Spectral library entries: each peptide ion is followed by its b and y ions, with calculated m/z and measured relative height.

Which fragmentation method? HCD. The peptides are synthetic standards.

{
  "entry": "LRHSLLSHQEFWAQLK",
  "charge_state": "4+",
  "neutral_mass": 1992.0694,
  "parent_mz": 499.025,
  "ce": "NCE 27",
  "mzs": [147.113,204.129,230.150,247.645,260.197,270.192,304.187,315.519,323.190,358.205,360.729,388.255,396.724,401.219,404.245,407.251,450.242,459.293,472.775,494.283,500.605,512.269,525.274,529.616,535.948,536.804,575.302,593.804,601.325,607.367,627.336,637.320,645.372,674.860,693.862,720.452,750.404,767.899,792.440,793.920,803.418,807.484,867.447,921.483,944.542,1049.542],
  "intensities": [309,110,33,168,212,70,148,48,104,396,70,122,68,790,49,999,82,747,342,296,19,106,85,14,23,222,38,164,783,178,30,312,733,623,679,81,170,168,508,71,168,158,108,249,22,68],
  "assignment": ["y1","b3^2","y4^2","b4^2","y2","b2","b5^2","b8^3","y5^2","b9^3","b6^2","y3","y6^2","b10^3","b7^2","b3","b11^3","y4","b8^2","b4","y12^3","b12^3","y8^2","y13^3","b13^3","b9^2","y14^3","y9^2","b10^2","b5","y15^3","y10^2","y5","b11^2","y11^2","b6","y12^2","b12^2","y6","y13^2","b13^2","b7","b14^2","y7","b8","y8"]
}

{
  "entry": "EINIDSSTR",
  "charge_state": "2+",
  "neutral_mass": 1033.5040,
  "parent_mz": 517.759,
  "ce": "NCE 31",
  "mzs": [175.119,243.134,276.167,339.674,357.177,363.199,396.696,450.231,453.238,565.258,678.342,792.385,905.469],
  "intensities": [71,91,26,6,86,68,5,452,3,999,285,726,6],
  "assignment": ["y1","b2","y2","y6^2","b3","y3","y7^2","y4","y8^2","y5","y6","y7","y8"]
}

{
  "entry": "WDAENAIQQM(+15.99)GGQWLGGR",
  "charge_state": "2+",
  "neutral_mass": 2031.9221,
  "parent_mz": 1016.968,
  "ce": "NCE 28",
  "mzs": [175.119,232.140,289.162,302.114,373.151,402.246,502.193,588.325,616.236,617.293,673.835,687.273,716.384,766.375,773.405,800.357,830.427,830.897,866.415,928.416,977.462,1056.474,1105.521,1233.579,1346.663,1417.700,1445.611,1531.743,1631.691,1660.786,1744.775],
  "intensities": [68,130,765,155,131,369,127,335,101,23,20,244,59,56,139,188,476,18,67,123,392,29,515,999,418,244,30,161,23,32,33],
  "assignment": ["y1","y2","y3","b2","b3","y4","b4","y5","b5","y11^2","y12^2","b6","y6","y14^2","y7","b7","y8","y15^2","y16^2","b8","y9","b9","y10","y11","y12","y13","b13","y14","b14","y15","b15"]
}

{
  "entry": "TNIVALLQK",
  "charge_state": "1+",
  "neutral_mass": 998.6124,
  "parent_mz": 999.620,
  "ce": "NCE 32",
  "mzs": [147.113,216.098,275.171,329.182,388.255,428.250,499.287,501.340,572.377,612.372,671.445,725.456,784.529,853.514],
  "intensities": [40,71,105,278,415,220,511,420,458,999,201,577,67,157],
  "assignment": ["y1","b2","y2","b3","y3","b4","b5","y4","y5","b6","y6","b7","y7","b8"]
}

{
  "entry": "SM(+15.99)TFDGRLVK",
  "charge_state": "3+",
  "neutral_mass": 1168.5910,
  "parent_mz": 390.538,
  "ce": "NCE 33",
  "mzs": [147.113,235.075,246.181,286.698,336.122,344.211,359.265,417.745,468.269,515.366,541.787,572.388,687.415,834.483,935.531],
  "intensities": [521,212,87,724,38,199,49,411,170,19,15,488,999,298,22],
  "assignment": ["y1","b2","y2","y5^2","b3","y6^2","y3","y7^2","y8^2","y4","y9^2","y5","y6","y7","y8"]
}

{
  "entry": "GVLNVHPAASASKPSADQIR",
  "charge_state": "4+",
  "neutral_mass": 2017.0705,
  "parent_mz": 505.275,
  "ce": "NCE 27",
  "mzs": [157.097,270.181,288.203,384.224,387.207,393.709,416.262,457.756,466.916,483.293,501.272,512.602,531.289,536.791,545.625,577.632,580.307,583.639,602.326,615.327,615.826,616.841,620.352,621.334,651.344,689.358,699.870,768.400,786.410,817.934,874.956,914.505,1001.537],
  "intensities": [129,20,2,4,3,127,16,15,36,2,19,105,9,9,59,9,20,291,12,26,26,5,5,999,20,18,287,52,169,15,3,4,3],
  "assignment": ["b2","b3","y2","b4","y11^3","y7^2","y3","y8^2","y14^3","b5","y9^2","y15^3","y4","y10^2","y16^3","b18^3","y11^2","y17^3","y5","b19^3","y12^2","b13^2","b6","y18^3","y13^2","y6","y14^2","y15^2","y7","y16^2","y17^2","y8","y9"]
}

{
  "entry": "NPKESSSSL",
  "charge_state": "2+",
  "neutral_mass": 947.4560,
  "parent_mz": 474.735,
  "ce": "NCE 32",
  "mzs": [132.102,212.103,219.134,340.198,417.714,469.241,556.273,609.273,643.305,730.337,737.368,817.369,834.420],
  "intensities": [999,56,785,66,189,127,118,41,168,246,89,207,99],
  "assignment": ["y1","b2","y2","b3","y8^2","b4","b5","y6","b6","b7","y7","b8","y8"]
}

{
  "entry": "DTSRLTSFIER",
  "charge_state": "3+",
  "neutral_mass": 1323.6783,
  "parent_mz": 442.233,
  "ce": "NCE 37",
  "mzs": [175.119,217.082,304.162,417.246,460.215,554.809,564.314,573.299,605.333,651.346,674.347,752.394,761.379,865.478],
  "intensities": [999,90,422,569,215,448,358,68,100,478,73,181,104,70],
  "assignment": ["y1","b2","y2","y3","b4","y9^2","y4","b5","y10^2","y5","b6","y6","b7","y7"]
}